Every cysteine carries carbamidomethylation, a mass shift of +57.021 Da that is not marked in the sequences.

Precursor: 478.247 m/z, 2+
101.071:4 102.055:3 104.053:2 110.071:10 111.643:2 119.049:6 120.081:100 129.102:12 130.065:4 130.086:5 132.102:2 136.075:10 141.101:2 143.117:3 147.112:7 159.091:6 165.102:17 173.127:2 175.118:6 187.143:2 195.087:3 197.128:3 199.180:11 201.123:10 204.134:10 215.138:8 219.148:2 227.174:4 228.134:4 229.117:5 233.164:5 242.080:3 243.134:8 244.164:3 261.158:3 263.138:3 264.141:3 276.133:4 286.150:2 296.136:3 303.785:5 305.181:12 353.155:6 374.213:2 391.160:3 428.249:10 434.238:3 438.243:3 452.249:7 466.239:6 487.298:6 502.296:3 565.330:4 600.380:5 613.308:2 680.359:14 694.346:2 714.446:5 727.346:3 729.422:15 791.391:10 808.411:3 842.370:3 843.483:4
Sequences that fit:
  FQDIFTGK (very strong, 99%)
Modifications: none; Chemical formula: C45H66N10O13; Precursor neutral mass: 954.479 Da; Specificity: one end was not made by the enzyme; Order not fixed by the main ion series: none
Annotation:
101.071 4 immonium Q
102.055 3 unknown
104.053 2 unknown
110.071 10 unknown
111.643 2 unknown
119.049 6 unknown
120.081 100 immonium F
129.102 12 y1-H2O
130.065 4 unknown
130.086 5 y1-NH3
132.102 2 unknown
136.075 10 unknown
141.101 2 unknown
143.117 3 unknown
147.112 7 y1
159.091 6 unknown
165.102 17 unknown
173.127 2 unknown
175.118 6 unknown
187.143 2 unknown
195.087 3 unknown
197.128 3 unknown
199.180 11 unknown
201.123 10 int DI-CO
204.134 10 y2
215.138 8 unknown
219.148 2 unknown
227.174 4 unknown
228.134 4 unknown
229.117 5 int DI
233.164 5 int IF-CO
242.080 3 unknown
243.134 8 unknown
244.164 3 unknown
261.158 3 int IF
263.138 3 unknown
264.141 3 unknown
276.133 4 b2
286.150 2 unknown
296.136 3 unknown
303.785 5 unknown
305.181 12 y3
353.155 6 unknown
374.213 2 unknown
391.160 3 b3
428.249 10 unknown
434.238 3 y4-H2O
438.243 3 unknown
452.249 7 y4
466.239 6 unknown
487.298 6 unknown
502.296 3 unknown
565.330 4 y5
600.380 5 unknown
613.308 2 unknown
680.359 14 y6
694.346 2 unknown
714.446 5 unknown
727.346 3 unknown
729.422 15 unknown
791.391 10 y7-NH3
808.411 3 y7
842.370 3 unknown
843.483 4 unknown

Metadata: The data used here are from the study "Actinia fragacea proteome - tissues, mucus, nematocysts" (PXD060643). The sample was prepared from Actinia fragacea. Recorded for this sample: extract: SDT buffer protein extract, trypsin digest. Proteins were subjected to digestion with trypsin. Run on Q Exactive HF, fragmented with HCD.